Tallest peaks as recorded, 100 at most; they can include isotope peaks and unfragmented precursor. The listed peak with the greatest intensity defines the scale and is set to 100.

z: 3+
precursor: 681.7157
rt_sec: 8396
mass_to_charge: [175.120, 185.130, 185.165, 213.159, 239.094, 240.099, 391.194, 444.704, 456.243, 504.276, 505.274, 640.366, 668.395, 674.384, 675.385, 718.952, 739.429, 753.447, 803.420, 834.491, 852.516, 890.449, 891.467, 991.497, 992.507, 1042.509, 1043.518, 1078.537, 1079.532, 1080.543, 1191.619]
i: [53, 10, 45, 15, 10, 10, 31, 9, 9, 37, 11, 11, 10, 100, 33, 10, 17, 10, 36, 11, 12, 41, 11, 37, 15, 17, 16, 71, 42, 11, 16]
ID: VLN[+0.9840]GLGIAIISTSEGLLTDR
Certainty: high
PTMs: deamidation on N3 | Formula: C89H155N23O31 | Error: -0.3 ppm | Cleavages seen: 12 of 19 | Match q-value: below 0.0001 | Measured neutral mass: 2042.125 Da | Order not shown by the fragments: V1-L2, N3-I7, G15-L16, T18-D19
Fragment assignments: 175.120: y1, 185.165: a2, 213.159: b2, 391.194: y3, 504.276: y4, 668.395: b7, 674.384: y6, 675.385: y6 isotope, 739.429: b8, 803.420: y7, 834.491: b9-H2O, 852.516: b9, 890.449: y8, 991.497: y9, 992.507: y9 isotope, 1078.537: y10, 1079.532: y10 isotope, 1080.543: y10 2nd isotope, 1191.619: y11

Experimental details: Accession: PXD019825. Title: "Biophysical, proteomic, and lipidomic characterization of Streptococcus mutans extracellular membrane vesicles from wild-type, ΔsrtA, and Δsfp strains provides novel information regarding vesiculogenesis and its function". Source species: Streptococcus mutans serotype C. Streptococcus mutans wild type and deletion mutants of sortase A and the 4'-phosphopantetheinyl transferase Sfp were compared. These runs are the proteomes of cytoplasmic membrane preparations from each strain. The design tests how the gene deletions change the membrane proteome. Conditions of this sample: material: cytoplasmic membrane; medium: Terleckyj defined medium; genotype: sfp deletion. The proteins were cleaved with trypsin. Instrument for these spectra: Q Exactive HF.